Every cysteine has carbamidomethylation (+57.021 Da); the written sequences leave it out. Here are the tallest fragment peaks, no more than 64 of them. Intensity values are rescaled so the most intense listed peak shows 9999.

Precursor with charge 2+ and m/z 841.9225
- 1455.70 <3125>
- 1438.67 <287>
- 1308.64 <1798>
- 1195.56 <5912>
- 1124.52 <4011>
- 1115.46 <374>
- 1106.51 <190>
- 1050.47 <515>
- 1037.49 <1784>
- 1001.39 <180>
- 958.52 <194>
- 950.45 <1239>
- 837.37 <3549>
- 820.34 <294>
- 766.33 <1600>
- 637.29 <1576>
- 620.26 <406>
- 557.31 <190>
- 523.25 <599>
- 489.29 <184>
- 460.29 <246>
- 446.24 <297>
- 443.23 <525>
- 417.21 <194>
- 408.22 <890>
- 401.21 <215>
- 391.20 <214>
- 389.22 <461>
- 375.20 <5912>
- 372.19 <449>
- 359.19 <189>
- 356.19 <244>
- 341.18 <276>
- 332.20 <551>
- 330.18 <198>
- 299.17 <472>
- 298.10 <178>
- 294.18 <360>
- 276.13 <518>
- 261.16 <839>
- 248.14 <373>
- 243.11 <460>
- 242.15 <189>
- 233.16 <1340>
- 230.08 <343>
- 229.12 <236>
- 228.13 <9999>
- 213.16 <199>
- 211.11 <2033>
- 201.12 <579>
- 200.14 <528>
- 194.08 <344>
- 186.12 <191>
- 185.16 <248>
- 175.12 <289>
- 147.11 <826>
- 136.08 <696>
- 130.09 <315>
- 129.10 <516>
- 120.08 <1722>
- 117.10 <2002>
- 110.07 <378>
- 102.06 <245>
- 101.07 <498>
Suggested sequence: VQFIASSIAENDNFK
Conf.: 99%
PTMs: none | Chemical formula: C75H115N19O25 | Precursor error: -0.4 ppm | Explained intensity: 84% | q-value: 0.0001 | Precursor neutral mass: 1681.830 Da
What each peak is: imm(Q) = 101.07, imm(E) = 102.06, imm(F) = 120.08, y1-H2O+ = 129.10, y1-NH3+ = 130.09, y1+ = 147.11, a2+ = 200.14, internal SI = 201.12, b2-NH3+ = 211.11, b2+ = 228.13, internal ND = 230.08, internal FI-CO = 233.16, internal QF-CO = 248.14, internal FI = 261.16, internal QF = 276.13, y2+ = 294.18, internal FIA = 332.20, internal IASS = 359.19, b3+ = 375.20, internal QFI = 389.22, y3-NH3+ = 391.20, y3+ = 408.22, y4+ = 523.25, y5-NH3+ = 620.26, y5+ = 637.29, y6+ = 766.33, y7-NH3+ = 820.34, y7+ = 837.37, y8+ = 950.45, y9+ = 1037.49, y10-H2O+ = 1106.51, y10+ = 1124.52, y11+ = 1195.56, y12+ = 1308.64, y13+ = 1455.70

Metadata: Material from Danio rerio was analysed. Sample conditions: material: larval heads. Protease: trypsin. Data acquired on Q Exactive. Fragment m/z values are singly charged equivalents where a charge could be assigned, and as recorded otherwise.